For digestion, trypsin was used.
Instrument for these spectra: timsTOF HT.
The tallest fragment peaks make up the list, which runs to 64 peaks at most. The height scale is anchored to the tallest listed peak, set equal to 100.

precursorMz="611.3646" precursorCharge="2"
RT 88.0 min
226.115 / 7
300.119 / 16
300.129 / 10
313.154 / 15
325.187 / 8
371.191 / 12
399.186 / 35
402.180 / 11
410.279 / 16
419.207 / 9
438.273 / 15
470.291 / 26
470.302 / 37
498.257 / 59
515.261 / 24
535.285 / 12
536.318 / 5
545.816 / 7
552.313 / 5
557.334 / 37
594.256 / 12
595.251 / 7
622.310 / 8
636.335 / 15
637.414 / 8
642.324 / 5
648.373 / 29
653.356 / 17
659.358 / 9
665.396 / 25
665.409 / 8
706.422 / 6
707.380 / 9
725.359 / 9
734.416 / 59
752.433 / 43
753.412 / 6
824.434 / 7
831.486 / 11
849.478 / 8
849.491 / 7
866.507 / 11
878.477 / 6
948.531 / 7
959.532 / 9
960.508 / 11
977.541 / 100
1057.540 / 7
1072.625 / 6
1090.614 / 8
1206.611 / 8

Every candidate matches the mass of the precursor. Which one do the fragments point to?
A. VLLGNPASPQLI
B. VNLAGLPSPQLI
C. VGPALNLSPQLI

VGPALNLSPQLI, choice C.

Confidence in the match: 0.99
Annotation:
m/z 325.187: b4
m/z 410.279: a5
m/z 438.273: b5
m/z 470.302: y4
m/z 535.285: b6-NH3
m/z 552.313: b6
m/z 557.334: y5
m/z 648.373: b7-NH3
m/z 665.396: b7
m/z 734.416: b8-H2O
m/z 752.433: b8
m/z 831.486: b9-H2O
m/z 849.478: b9
m/z 959.532: b10-H2O
m/z 960.508: b10-NH3
m/z 977.541: b10
m/z 1072.625: b11-H2O
m/z 1090.614: b11